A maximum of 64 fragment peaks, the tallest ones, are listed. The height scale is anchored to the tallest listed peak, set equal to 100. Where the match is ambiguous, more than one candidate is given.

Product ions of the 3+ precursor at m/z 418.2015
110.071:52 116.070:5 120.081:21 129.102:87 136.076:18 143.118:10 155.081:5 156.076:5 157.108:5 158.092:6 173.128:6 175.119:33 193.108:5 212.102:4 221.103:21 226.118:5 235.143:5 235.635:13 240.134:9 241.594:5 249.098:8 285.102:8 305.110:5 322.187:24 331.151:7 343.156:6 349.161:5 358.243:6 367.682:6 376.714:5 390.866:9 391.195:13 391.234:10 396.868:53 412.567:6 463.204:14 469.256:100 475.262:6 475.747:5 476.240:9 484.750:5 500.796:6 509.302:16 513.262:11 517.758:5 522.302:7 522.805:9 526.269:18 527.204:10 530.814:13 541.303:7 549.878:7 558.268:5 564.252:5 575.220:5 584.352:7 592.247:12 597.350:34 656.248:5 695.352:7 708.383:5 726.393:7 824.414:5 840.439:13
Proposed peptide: HM(ox)QNEKFFR
Confidence in the match: high, 99%
Intensity explained: 55%
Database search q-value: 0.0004
Organism: Homo sapiens
Observed mass: 1251.583 Da
Order not shown by the fragments: none
Peak identities:
110.071 52 H immonium
116.070 5 ?
120.081 21 F immonium
129.102 87 ?
136.076 18 ?
143.118 10 ?
155.081 5 ?
156.076 5 ?
157.108 5 y1-H2O
158.092 6 y1-NH3
173.128 6 ?
175.119 33 y1
193.108 5 ?
212.102 4 ?
221.103 21 b2-CH4SO
226.118 5 ?
235.143 5 ?
235.635 13 ?
240.134 9 ?
241.594 5 ?
249.098 8 ?
285.102 8 b2
305.110 5 ?
322.187 24 y2
331.151 7 ?
343.156 6 ?
349.161 5 b3-CH4SO
358.243 6 ?
367.682 6 ?
376.714 5 ?
390.866 9 ?
391.195 13 ?
391.234 10 ?
396.868 53 precursor-CH4SO+++
412.567 6 ?
463.204 14 b4-CH4SO
469.256 100 y3
475.262 6 ?
475.747 5 y7-H2O++
476.240 9 y7-NH3++
484.750 5 y7++
500.796 6 ?
509.302 16 ?
513.262 11 ?
517.758 5 ?
522.302 7 ?
522.805 9 ?
526.269 18 y8-CH4SO++
527.204 10 b4
530.814 13 ?
541.303 7 ?
549.878 7 ?
558.268 5 y8++
564.252 5 ?
575.220 5 ?
584.352 7 ?
592.247 12 b5-CH4SO
597.350 34 y4
656.248 5 b5
695.352 7 ?
708.383 5 y5-H2O
726.393 7 y5
824.414 5 ?
840.439 13 y6

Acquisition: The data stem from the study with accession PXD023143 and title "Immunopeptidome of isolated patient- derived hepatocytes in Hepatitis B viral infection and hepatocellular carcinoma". Sample from Homo sapiens. The peptides under study were measured in the absence of a protease digestion step. Acquired on Orbitrap Fusion Lumos with HCD.